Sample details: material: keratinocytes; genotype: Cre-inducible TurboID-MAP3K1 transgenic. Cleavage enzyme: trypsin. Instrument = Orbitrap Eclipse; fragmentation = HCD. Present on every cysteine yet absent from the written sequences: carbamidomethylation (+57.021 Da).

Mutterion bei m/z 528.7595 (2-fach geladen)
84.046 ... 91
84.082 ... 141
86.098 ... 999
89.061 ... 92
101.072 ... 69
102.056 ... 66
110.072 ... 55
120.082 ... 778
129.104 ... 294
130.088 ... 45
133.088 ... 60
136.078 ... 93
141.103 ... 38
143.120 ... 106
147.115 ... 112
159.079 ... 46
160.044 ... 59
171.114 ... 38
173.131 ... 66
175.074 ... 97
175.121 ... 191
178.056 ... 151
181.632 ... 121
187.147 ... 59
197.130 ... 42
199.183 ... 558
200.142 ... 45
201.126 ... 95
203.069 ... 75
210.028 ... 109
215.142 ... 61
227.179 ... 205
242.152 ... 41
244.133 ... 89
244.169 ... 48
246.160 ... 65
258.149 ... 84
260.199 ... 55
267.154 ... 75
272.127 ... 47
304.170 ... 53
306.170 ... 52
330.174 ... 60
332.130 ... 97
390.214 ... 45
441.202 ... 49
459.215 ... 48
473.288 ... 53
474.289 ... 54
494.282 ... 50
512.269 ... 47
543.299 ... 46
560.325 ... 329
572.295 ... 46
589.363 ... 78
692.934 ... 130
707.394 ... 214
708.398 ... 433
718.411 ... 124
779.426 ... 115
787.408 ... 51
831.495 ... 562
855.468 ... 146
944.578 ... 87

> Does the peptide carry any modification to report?
Nope.

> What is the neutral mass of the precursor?
1055.504 Da, the result of (m/z minus 1.00728) times 2.

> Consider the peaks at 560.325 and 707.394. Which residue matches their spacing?
Between the peaks lies a gap of 147.069, matching phenylalanine (F), for which the residue mass is 147.068.

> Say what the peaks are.
y1 175.12, y2 246.16, y4 473.29, y5 560.33, y6 707.39, b2 203.07, y5-NH3 543.30, b3-H2O 332.13, a2 175.07, L/I immonium 86.10, F immonium 120.08

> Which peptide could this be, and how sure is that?
DSFFSNIAR
Confidence: 99%

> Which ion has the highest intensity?
That's L/I immonium at m/z 86.098, in other words the immonium ion of leucine or isoleucine.

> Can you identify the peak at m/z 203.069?
At m/z 203.069 the ion is b2, which denotes the first 2 residues (DS), charge 1+.

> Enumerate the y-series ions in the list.
y1, y2, y4, y5 and y6.